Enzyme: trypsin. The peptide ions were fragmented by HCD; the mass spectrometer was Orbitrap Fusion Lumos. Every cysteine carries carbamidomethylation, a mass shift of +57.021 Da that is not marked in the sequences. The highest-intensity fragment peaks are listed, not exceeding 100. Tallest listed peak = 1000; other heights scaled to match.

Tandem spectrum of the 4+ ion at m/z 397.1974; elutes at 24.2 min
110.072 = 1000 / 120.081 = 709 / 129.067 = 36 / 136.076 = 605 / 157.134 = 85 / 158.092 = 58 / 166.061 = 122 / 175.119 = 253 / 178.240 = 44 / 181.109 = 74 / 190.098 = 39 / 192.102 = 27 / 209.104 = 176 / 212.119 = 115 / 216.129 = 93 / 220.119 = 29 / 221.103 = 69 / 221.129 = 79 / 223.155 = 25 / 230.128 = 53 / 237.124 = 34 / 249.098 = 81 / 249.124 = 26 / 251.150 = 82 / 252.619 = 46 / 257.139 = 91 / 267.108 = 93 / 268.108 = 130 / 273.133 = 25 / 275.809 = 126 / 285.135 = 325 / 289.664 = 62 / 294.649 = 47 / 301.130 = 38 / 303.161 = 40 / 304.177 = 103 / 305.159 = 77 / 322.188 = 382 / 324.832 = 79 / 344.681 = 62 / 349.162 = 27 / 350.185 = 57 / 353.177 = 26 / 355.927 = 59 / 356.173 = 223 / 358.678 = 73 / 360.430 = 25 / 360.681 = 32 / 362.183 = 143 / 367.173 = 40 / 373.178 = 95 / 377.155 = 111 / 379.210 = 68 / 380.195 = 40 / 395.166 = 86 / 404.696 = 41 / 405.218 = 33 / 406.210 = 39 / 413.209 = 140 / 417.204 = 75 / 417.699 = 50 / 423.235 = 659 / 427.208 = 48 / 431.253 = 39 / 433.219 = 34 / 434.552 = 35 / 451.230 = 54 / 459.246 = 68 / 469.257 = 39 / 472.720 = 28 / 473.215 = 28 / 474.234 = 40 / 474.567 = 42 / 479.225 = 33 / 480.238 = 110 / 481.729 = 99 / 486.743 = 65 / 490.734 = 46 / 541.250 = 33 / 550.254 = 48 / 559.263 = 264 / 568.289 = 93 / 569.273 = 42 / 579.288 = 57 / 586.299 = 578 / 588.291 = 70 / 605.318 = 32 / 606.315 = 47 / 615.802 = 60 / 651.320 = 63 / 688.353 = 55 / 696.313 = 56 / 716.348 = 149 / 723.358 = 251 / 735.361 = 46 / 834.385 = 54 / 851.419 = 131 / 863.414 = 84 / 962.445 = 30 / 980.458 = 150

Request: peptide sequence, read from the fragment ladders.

The precursor sits at m/z 397.1974 with charge 4+, so the neutral mass is 1584.760 Da.

y ladder, read from the C-terminal end, beginning with water plus a proton (19.018):
y1 175.119: +156.101 = R
y2 322.188: +147.069 = F
y3 423.235: +101.047 = T
y4 586.299: +163.064 = Y
y5 723.358: +137.059 = H
y6 851.419: +128.061 = Q
y7 980.458: +129.039 = E
MH+ - last y ion: 605.31 = an unread stretch

Reading the b ions from the N-terminus, with a proton (1.007) as the start:
b2 285.135: +284.128 = tentatively F + H, order unknown
b3 356.173: +71.038 = A
b4 469.257: +113.084 = L/I
b5 606.315: +137.058 = H
b6 735.361: +129.046 = E
b7 863.414: +128.053 = Q

These steps get as far as [gap 284.128]ALHEQHYTFR, leaving the gaps open. Each L may be isoleucine.

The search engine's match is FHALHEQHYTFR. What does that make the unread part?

FH accounts for the 284.128 gap (calc. 284.127).
Its calculated mass is 1584.759 Da, and the precursor gives 1584.760.

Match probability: 99%
Annotation: 175.119 -> y1, 322.188 -> y2, 423.235 -> y3, 212.119 -> y3^2+, 586.299 -> y4, 723.358 -> y5, 362.183 -> y5^2+, 851.419 -> y6, 980.458 -> y7, 490.734 -> y7^2+, 559.263 -> y8^2+, 373.178 -> y8^3+, 615.802 -> y9^2+, 651.320 -> y10^2+, 434.552 -> y10^3+, 480.238 -> y11^3+, 360.430 -> y11^4+, 285.135 -> b2, 356.173 -> b3, 469.257 -> b4, 606.315 -> b5, 735.361 -> b6, 863.414 -> b7, 158.092 -> y1-NH3, 304.177 -> y2-H2O, 305.159 -> y2-NH3, 406.210 -> y3-NH3, 568.289 -> y4-H2O, 569.273 -> y4-NH3, 353.177 -> y5-H2O^2+, 834.385 -> y6-NH3, 417.204 -> y6-H2O^2+, 417.699 -> y6-NH3^2+, 962.445 -> y7-H2O, 481.729 -> y7-H2O^2+, 550.254 -> y8-H2O^2+, 257.139 -> a2, 181.109 -> int. HA-CO, 209.104 -> int. HA, 221.129 -> int. TF-CO, 223.155 -> int. LH-CO, 249.098 -> int. HE-H2O, 249.124 -> int. TF, 251.150 -> int. LH, 267.108 -> int. HE, 273.133 -> int. HY-CO, 301.130 -> int. HY, 377.155 -> int. HEQ-H2O, 380.195 -> int. LHE, 395.166 -> int. HEQ, 451.230 -> int. ALHE, 459.246 -> int. HALH, 110.072 -> H immonium, 120.081 -> F immonium, 136.076 -> Y immonium, 360.681 -> y11^4+ M+1